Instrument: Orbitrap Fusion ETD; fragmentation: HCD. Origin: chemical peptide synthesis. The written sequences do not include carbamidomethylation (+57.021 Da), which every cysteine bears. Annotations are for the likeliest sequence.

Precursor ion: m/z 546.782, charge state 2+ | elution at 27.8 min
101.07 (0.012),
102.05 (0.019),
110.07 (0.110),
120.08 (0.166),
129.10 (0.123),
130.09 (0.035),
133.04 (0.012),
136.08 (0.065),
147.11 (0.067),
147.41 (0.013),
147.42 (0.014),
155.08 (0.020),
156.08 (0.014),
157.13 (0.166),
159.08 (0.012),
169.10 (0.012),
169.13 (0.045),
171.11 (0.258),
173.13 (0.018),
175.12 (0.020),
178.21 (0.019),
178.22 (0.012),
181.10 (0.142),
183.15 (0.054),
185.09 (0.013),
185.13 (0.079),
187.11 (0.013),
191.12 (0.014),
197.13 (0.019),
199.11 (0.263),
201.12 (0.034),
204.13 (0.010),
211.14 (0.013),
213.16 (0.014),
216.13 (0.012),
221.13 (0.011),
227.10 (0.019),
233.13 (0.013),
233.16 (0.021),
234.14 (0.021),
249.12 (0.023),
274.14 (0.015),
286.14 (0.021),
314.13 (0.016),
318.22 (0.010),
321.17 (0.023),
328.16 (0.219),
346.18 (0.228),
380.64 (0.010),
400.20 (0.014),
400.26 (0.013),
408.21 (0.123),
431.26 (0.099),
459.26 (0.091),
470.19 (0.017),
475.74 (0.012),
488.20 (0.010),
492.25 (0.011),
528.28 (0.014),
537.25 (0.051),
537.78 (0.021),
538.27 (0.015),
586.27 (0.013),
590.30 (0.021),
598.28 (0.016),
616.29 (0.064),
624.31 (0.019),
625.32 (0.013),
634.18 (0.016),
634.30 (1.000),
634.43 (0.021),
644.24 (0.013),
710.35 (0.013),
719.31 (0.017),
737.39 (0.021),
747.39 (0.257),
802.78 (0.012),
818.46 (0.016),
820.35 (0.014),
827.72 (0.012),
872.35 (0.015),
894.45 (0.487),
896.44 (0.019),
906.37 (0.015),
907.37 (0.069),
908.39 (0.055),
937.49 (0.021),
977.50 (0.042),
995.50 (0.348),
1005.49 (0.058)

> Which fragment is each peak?
y1 = 147.11 | y2 = 234.14 | y3 = 321.17 | y4 = 408.21 | y5 = 537.25 | y6 = 634.30 | y7 = 747.39 | y8 = 894.45 | y9 = 995.50 | b2 = 199.11 | b3 = 346.18 | b4 = 459.26 | y1-H2O = 129.10 | y1-NH3 = 130.09 | y2-H2O = 216.13 | y6-H2O = 616.29 | b2-H2O = 181.10 | b3-H2O = 328.16 | a2 = 171.11 | a4 = 431.26 | prec-H2O(2+) = 537.78 | prec-NH3(2+) = 538.27 | int LP-CO = 183.15 | int LP = 211.14 | int TF-CO = 221.13 | int PE = 227.10 | int TF = 249.12 | int PES = 314.13 | int PESSS = 488.20 | imm E = 102.05 | imm F = 120.08

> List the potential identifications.
PTFLPESSSK, probability 99%

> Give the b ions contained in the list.
b2, b3 and b4.

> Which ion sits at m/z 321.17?
The m/z 321.17 peak is y3, meaning the last 3 residues (SSK), charge 1+.

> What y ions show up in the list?
y1, y2, y3, y4, y5, y6, y7, y8 and y9.